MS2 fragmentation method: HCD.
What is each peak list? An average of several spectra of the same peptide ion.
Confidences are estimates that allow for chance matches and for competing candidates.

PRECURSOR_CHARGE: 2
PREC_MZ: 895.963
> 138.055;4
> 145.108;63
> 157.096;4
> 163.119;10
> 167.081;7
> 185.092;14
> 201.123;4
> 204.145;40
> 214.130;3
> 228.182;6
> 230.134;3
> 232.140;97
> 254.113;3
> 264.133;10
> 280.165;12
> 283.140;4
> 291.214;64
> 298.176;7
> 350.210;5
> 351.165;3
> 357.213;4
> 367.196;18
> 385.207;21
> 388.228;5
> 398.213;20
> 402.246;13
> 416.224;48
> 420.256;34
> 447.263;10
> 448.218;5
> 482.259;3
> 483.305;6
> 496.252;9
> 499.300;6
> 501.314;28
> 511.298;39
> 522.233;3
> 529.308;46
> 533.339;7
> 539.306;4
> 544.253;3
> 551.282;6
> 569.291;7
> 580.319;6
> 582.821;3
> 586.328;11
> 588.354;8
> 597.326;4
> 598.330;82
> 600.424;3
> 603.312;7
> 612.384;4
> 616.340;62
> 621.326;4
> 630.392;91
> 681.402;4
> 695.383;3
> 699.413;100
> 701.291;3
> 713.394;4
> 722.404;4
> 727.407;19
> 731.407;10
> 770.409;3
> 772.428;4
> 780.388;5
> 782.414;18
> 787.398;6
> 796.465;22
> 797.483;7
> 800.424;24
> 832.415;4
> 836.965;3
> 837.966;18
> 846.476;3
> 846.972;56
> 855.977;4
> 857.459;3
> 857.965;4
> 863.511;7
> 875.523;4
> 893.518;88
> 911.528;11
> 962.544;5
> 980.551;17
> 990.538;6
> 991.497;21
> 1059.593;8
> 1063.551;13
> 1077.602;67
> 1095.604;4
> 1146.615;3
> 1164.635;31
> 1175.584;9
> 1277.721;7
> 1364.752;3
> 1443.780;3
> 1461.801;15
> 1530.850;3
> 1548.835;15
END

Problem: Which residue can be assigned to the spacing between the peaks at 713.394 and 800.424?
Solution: Delta = 87.030; match: serine (S) (residue mass 87.032).

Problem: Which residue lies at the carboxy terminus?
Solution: Residue: lysine (K).

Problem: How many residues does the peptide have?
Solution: Residues: 14.

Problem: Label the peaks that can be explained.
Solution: y1 (291.21), y2 (420.26), y3 (533.34), y4 (630.39), y7 (991.50), y7++ (496.25), y9 (1175.58), y13++ (780.39), b1 (232.14), b3 (416.22), b4 (529.31), b5 (616.34), b6 (713.39), b7 (800.42), y2-H2O (402.25), y4-H2O (612.38), y5-H3PO4 (699.41), y6-H3PO4 (796.47), y7-H3PO4 (893.52), y7-H3PO4++ (447.26), y8-H3PO4 (980.55), y9-H3PO4 (1077.60), y9-H3PO4++ (539.31), y10-H3PO4 (1164.64), y10-H3PO4++ (582.82), y11-H3PO4 (1277.72), y12-H3PO4 (1364.75), y13-H3PO4 (1461.80), y13-H3PO4++ (731.41), b3-H2O (398.21), b4-H2O (511.30), b5-H2O (598.33), b6-H2O (695.38), b7-H2O (782.41), b10-H3PO4 (1063.55), a1 (204.15), a3 (388.23), a4 (501.31), a5 (588.35), a7 (772.43), precursor-H3PO4++ (846.97), int PS-CO (157.10), int PS-H2O (167.08), int PS (185.09), int SL (201.12), int PSL-H2O (280.17), int PSL (298.18), int PSLS (385.21), int PSLSP (482.26), int PSLSPS (569.29), int PPS[+79.9663]PIE (701.29), cleaved tag (145.11)

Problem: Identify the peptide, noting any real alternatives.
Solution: [+144.1021]-SPSLSPSPPS[+79.9663]PIEK[+144.1021] - 99%

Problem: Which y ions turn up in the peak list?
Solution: y1, y2, y3, y4, y7, y9 and y13.

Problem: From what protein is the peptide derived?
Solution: Microtubule-associated protein 1B (Map1b, P14873), residues 1251 to 1264.